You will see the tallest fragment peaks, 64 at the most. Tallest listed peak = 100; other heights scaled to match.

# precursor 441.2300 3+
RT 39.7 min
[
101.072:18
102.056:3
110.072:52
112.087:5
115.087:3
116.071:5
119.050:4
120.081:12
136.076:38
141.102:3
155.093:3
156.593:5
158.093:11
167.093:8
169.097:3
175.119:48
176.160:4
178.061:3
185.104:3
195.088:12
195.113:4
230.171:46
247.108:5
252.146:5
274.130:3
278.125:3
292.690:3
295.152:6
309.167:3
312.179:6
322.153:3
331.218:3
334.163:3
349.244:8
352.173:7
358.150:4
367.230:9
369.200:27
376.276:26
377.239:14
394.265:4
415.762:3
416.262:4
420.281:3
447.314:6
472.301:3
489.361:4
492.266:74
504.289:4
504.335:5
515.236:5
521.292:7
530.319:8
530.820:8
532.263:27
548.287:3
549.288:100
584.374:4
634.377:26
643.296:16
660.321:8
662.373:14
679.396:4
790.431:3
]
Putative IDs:
  (+229.16)-FDGLQYGHR (0.90)
Chemical formula: C57[13C]4H89N16[15N]O16 | Calculated mass: 1320.6778 Da | Precursor error: -7.3 ppm | Matched intensity: 79% | Bond coverage: 8 of 8 | From protein: Glutamyl-tRNA(Gln) amidotransferase subunit A, mitochondrial (Qrsl1, Q9CZN8) | Position in protein: 338-346
Matched peaks:
mz,ion
549.288,b3
492.266,b2
110.072,H immonium
175.119,y1
230.171,intact tag
136.076,Y immonium
369.200,y3
532.263,y4
634.377,a4
101.072,Q immonium
643.296,y5-NH3
377.239,b1
662.373,b4
195.088,internal GH
120.081,F immonium
158.093,y1-NH3
167.093,internal GH-CO
349.244,a1
660.321,y5
352.173,y3-NH3
521.292,a3
295.152,y2-NH3
312.179,y2
515.236,y4-NH3
112.087,R-NH3 immonium
156.593,y2 2+
358.150,internal YGH
790.431,b5
322.153,y5-NH3 2+
185.104,y3 2+

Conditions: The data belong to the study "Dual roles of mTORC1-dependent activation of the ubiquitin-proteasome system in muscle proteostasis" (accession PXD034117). In terms of species, the sample is from Mus musculus. The sample: material: skeletal muscle. Proteins were digested with trypsin. Mass spectrometer used: Q Exactive HF.